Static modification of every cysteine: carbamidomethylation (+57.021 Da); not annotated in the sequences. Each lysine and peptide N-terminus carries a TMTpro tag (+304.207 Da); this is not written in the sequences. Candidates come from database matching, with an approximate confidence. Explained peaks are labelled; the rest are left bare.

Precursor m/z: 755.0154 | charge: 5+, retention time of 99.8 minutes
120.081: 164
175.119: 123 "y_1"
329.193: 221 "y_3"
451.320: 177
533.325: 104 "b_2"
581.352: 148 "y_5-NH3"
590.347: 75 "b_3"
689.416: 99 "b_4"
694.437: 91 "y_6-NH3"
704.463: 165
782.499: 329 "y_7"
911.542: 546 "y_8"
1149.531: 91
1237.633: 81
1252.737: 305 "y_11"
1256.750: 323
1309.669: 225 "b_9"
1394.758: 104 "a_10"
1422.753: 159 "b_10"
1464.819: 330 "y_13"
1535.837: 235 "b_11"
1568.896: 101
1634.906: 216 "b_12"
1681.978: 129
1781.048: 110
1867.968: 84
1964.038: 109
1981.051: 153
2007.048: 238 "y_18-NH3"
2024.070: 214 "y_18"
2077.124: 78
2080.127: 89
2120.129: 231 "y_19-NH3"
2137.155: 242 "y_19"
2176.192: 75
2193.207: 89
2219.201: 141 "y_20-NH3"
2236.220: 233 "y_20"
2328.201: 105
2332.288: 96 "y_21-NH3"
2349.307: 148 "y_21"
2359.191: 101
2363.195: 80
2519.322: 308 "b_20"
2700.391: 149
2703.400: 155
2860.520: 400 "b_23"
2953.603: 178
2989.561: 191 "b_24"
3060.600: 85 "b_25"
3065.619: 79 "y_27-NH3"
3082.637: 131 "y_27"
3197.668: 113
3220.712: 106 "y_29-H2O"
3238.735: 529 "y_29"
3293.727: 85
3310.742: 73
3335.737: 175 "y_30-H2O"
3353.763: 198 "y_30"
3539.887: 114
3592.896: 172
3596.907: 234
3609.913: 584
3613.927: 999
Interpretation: IDGVEQLNNILVIGMTNRPDLIDEALLRPGR + a sodium ion in place of a proton (+21.982 Da) (site open)
Posterior probability: 0.90
Next best: none found
Neutral mass: 3770.041 Da

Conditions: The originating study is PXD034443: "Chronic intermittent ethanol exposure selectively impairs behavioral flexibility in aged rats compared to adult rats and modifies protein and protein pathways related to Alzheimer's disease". Sample from Rattus norvegicus. Sample conditions: material: hippocampus; time: aged (70 weeks old at start); tmt mix: ethanol gavage and water gavage rats; fraction: 12. Digest: trypsin. MS used: Q Exactive HF.